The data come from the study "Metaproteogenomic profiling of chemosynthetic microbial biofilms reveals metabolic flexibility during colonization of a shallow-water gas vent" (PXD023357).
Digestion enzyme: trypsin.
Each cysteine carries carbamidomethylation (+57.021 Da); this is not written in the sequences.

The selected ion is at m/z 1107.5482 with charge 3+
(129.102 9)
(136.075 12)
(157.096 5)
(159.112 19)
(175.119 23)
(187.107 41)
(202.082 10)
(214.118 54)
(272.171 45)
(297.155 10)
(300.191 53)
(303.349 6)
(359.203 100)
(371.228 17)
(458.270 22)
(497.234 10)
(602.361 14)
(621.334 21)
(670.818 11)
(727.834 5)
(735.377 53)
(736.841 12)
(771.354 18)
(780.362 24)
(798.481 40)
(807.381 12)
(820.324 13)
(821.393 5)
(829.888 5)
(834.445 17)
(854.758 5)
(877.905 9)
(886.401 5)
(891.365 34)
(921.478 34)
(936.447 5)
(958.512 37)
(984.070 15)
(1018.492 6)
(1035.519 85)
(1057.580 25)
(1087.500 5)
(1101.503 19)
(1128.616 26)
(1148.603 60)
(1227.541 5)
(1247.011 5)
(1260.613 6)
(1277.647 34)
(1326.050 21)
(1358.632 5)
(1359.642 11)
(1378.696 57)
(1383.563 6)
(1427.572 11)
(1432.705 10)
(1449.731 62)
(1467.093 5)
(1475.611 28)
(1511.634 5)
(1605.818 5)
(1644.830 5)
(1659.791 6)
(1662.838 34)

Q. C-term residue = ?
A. Arginine (R).

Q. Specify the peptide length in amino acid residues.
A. Its length is 32 residues.

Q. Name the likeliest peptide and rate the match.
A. AAEYM[Oxidation]THAPLGSLNSVGGVATEINSVNYVSPR - confident, 99%

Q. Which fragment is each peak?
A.
129.102 internal VG-CO
136.075 imm. Y
157.096 internal VG
159.112 internal SV-CO
175.119 y1
187.107 internal SV
202.082 internal NS
214.118 internal VN
272.171 y2
359.203 y3
371.228 internal LGSL
458.270 y4
621.334 y5
670.818 b13-H2O²⁺
727.834 b14-H2O²⁺
735.377 y6
736.841 b14²⁺
771.354 b15-H2O²⁺
780.362 b15²⁺
820.324 b7
829.888 b16²⁺
834.445 y7
877.905 b18-H2O²⁺
891.365 b8
921.478 y8
936.447 b19²⁺
1018.492 y9-NH3
1035.519 y9
1101.503 b10
1148.603 y10
1227.541 b12-H2O
1260.613 y11-NH3
1277.647 y11
1358.632 b13
1378.696 y12
1432.705 y13-NH3
1449.731 y13
1605.818 y15
1644.830 y16-H2O
1662.838 y16

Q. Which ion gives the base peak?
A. The peak at m/z 359.203 is y3: the last 3 residues (SPR), charge 1+.

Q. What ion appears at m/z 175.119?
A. The signal at m/z 175.119 is annotated y1: the last residue (R), charge 1+.